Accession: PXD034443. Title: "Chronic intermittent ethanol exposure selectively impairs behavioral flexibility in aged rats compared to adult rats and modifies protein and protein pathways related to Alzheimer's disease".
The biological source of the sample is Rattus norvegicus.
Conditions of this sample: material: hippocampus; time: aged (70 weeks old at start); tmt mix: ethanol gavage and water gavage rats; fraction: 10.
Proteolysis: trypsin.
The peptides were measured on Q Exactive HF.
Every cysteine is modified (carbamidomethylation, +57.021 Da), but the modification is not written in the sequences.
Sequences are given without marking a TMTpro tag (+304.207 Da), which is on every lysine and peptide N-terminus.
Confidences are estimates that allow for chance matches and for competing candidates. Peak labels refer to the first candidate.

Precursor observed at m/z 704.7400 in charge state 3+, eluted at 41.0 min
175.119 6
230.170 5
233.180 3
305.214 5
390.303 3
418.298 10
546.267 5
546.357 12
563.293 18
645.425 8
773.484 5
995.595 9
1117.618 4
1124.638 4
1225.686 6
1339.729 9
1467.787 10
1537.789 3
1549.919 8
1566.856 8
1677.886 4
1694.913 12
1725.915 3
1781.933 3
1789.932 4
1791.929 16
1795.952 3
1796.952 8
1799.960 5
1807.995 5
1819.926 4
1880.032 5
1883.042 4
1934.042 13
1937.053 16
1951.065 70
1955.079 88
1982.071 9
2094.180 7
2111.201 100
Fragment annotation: y4+ (563.293); b2+ (546.357); y11+ (1694.913); y9+ (1467.787); b1+ (418.298); y5+ (995.595); y8+ (1339.729); y10+ (1566.856); b8+ (1549.919); b3+ (645.425); y1+ (175.119); y7+ (1225.686); tag ion (305.214); y4-NH3+ (546.267); b4+ (773.484); b7+ (1117.618); y11-NH3+ (1677.886); y6+ (1124.638); a1+ (390.303)
Peptide candidates:
1. LQVQNTEKPQYR (confidence 0.99)
Formula: C81[13C]14H156N22[15N]4O27
Calculated mass: 2111.1984 Da
Mass error: -0.1 ppm
Intensity explained: 28%
Bonds covered: 9 of 11
Protein: Mitochondrial basic amino acids transporter (Slc25a29, Q5HZE0)